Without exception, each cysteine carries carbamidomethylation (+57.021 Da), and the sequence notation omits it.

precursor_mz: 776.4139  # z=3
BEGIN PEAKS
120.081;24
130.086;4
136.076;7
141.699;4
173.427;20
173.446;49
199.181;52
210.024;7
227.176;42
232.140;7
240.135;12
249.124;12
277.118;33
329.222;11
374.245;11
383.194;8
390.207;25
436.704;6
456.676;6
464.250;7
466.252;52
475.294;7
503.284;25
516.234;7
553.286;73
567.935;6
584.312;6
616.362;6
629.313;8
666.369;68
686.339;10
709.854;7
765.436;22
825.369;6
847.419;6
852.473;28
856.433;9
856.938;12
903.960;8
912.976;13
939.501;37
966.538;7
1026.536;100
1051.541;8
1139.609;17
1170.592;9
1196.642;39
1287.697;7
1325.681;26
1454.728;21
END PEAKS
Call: LLFEIGTVEEGISSSVISPHGR
Probability: 99%
Mods: none | Molecular formula: C103H167N27O34 | Intensity explained: 76% | Bonds covered: 16 of 21 | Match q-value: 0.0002 | Protein: TBC1 domain family member 31 (Tbc1d31, Q6NXY1) | Protein positions: 298-319 | Measured neutral mass: 2326.220 Da
Interpreted peaks: 120.081 [immonium F]; 199.181 [a2]; 227.176 [b2]; 232.140 [y2]; 249.124 [internal FE-28]; 277.118 [internal FE]; 374.245 [b3]; 466.252 [y4]; 475.294 [a4]; 503.284 [b4]; 553.286 [y5]; 616.362 [b5]; 666.369 [y6]; 765.436 [y7]; 847.419 [y17-18^2+]; 852.473 [y8]; 856.433 [y17^2+]; 856.938 [y17^2+ 13C]; 903.960 [y18-18^2+]; 912.976 [y18^2+]; 939.501 [y9]; 1026.536 [y10]; 1139.609 [y11]; 1170.592 [b11-18]; 1196.642 [y12]; 1325.681 [y13]; 1454.728 [y14]

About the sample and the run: Species sampled: Mus musculus. Sample details: material: testis lysate; treatment: SLX/SLXL1 antibody immunoprecipitation. Digestion enzyme: trypsin. Fragmentation = HCD.